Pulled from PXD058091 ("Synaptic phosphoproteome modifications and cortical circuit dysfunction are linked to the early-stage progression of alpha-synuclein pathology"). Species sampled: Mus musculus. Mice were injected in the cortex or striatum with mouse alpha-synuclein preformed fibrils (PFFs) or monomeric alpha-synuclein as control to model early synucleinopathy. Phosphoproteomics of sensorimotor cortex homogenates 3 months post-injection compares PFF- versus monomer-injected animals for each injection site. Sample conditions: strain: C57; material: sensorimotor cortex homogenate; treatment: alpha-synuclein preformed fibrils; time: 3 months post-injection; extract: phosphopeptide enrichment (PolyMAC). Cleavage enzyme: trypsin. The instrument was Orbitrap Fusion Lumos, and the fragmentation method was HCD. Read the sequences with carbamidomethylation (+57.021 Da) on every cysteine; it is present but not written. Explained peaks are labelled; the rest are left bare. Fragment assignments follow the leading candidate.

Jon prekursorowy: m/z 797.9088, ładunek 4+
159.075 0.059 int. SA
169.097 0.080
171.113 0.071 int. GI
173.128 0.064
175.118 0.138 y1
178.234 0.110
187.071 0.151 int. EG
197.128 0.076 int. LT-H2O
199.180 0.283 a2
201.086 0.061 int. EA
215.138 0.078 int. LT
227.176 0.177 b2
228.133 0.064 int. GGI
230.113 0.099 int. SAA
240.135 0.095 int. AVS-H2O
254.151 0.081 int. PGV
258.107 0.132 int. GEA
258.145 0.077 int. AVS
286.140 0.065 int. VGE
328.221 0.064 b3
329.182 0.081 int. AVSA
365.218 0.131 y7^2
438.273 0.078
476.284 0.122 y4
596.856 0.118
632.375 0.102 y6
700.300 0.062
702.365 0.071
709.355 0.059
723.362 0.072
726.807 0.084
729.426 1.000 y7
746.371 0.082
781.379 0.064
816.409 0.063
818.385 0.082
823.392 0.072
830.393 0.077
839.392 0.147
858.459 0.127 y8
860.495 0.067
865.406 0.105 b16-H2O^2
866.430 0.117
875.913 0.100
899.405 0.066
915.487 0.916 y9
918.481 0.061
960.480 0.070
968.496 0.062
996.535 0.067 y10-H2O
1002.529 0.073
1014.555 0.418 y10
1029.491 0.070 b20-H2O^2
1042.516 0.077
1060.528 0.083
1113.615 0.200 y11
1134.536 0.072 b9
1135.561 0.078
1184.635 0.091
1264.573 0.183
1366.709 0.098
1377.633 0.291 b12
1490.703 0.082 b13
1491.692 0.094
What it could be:
1. ILTVEDHYYEGGIGEAVSAAVVGEPGVTVTR [90%]
Chemical formula: C141H222N36O48
Share of listed intensity explained: 67%
Bonds covered: 13 of 30
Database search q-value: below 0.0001
Protein match: Transketolase (Tkt, P40142)